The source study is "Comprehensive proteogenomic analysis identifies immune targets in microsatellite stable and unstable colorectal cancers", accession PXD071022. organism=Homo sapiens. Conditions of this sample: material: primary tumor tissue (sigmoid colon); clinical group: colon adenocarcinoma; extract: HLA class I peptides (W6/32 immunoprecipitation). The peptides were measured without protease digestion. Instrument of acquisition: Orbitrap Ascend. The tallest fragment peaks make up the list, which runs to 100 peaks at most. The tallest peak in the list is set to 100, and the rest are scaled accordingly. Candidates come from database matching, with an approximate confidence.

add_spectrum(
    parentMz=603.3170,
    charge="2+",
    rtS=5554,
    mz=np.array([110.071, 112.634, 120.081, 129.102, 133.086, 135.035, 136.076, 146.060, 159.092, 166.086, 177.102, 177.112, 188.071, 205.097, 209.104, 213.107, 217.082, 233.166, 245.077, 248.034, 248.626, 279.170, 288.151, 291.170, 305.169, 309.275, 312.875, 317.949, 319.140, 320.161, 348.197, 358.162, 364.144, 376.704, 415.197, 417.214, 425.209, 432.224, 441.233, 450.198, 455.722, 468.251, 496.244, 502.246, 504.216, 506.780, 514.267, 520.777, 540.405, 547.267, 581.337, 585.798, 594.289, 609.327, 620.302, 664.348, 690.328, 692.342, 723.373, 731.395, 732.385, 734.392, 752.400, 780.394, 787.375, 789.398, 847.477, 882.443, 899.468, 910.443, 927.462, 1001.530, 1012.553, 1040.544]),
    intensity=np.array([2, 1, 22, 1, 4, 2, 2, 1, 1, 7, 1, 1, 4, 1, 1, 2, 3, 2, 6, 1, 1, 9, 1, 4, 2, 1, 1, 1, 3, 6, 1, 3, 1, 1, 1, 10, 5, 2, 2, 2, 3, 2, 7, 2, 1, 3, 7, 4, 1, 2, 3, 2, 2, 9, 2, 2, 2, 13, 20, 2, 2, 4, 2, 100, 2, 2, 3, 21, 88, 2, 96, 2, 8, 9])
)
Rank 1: RMHAINGFLF, probability 0.99
Modifications: none
Molecular formula: C56H84N16O12S
Intensity explained: 74%
Bond coverage: 8 of 9
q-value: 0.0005
Observed mass: 1204.619 Da
Order not fixed by the main ion series: R1-M2
Annotation: {"immonium H": 110.071, "immonium F": 120.081, "y1": 166.086, "internal-GF-CO": 177.102, "internal-GF": 205.097, "internal-HA": 209.104, "y2": 279.170, "b2": 288.151, "b5²⁺": 305.169, "internal-NGF": 319.140, "b3": 425.209, "internal-INGF": 432.224, "b8-NH3²⁺": 455.722, "a4": 468.251, "b4": 496.244, "b9²⁺": 520.777, "a5": 581.337, "b5": 609.327, "b6": 723.373, "a7": 752.400, "b7": 780.394, "a8": 899.468, "b8-NH3": 910.443, "b8": 927.462, "a9": 1012.553, "b9": 1040.544}
Probably co-isolated: KYWDVPPPGF, charge 2, m/z 603.30; its peaks: y3 320.161, y4 417.214, y5 514.267, b5 692.342, b6 789.398